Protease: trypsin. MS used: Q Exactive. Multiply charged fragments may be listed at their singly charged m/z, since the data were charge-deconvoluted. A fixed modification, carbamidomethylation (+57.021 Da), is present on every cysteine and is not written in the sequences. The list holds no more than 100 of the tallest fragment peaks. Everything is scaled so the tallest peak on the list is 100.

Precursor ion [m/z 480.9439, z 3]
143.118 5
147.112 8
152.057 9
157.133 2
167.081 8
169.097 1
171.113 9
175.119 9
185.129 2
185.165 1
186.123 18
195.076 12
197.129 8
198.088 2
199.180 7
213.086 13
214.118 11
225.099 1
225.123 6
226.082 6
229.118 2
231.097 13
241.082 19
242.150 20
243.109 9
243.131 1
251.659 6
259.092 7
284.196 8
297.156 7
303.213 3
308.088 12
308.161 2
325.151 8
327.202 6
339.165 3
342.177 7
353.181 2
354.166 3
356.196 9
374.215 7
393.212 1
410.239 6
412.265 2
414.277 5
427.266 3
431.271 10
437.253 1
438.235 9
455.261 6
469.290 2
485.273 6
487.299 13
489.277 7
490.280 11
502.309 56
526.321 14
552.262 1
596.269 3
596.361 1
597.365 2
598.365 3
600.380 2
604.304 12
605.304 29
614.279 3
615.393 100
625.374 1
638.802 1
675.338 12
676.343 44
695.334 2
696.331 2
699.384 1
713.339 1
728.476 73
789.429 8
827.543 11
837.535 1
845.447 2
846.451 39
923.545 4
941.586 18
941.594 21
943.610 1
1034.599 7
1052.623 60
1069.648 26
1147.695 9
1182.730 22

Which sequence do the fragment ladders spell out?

With m/z 480.9439 and charge 3+, the precursor has a neutral mass of 1439.810 Da.

y-ion series, C-terminus onward, starting at 19.018 (water plus a proton):
y1 147.112: +128.094 = K
y2 303.213: +156.101 = R
y3 431.271: +128.058 = Q
y4 502.309: +71.038 = A
y5 615.393: +113.084 = L/I
y6 728.476: +113.083 = L/I
y7 827.543: +99.067 = V
y8 941.586: +114.043 = N
y9 1069.648: +128.062 = Q
y10 1182.730: +113.082 = L/I
MH+ minus the last y ion: 258.09 = a mass that would fit E + E

With a proton (1.007) as the starting point, the b ladder from the N-terminus reads:
b2 259.092: +258.085 = a mass that would fit E + E
b ion 614.279: +355.187 = an unresolved gap
b ion 713.339: +99.060 = V

Reading, N- to C-terminus: {258.085}LQNVLLAQRK (unresolved stretches are given as masses). L is written for L/I.

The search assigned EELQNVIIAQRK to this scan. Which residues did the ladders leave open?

Gap 258.085 -> EE (258.085)
The whole peptide comes to 1439.810 Da, against 1439.810 measured.

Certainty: 99%
Matched peaks:
ion	m/z
y1	147.11
y2	303.21
y3	431.27
y4	502.31
y4²⁺	251.66
y5	615.39
y6	728.48
y7	827.54
y7²⁺	414.28
y8	941.59
y9	1069.65
y10	1182.73
b2	259.09
b5	614.28
b6	713.34
y5-NH3	598.37
y9-NH3	1052.62
b2-H2O	241.08
b3-H2O	354.17
b5-H2O	596.27
b6-H2O	695.33
a2	231.10
int(IA-CO)	157.13
int(IA)	185.13
int(NV-CO)	186.12
int(NV)	214.12
int(LQ)	242.15
int(QN)	243.11
int(NVI)	327.20
int(QNV)	342.18
int(LQNV)	455.26
int(IAQR)	469.29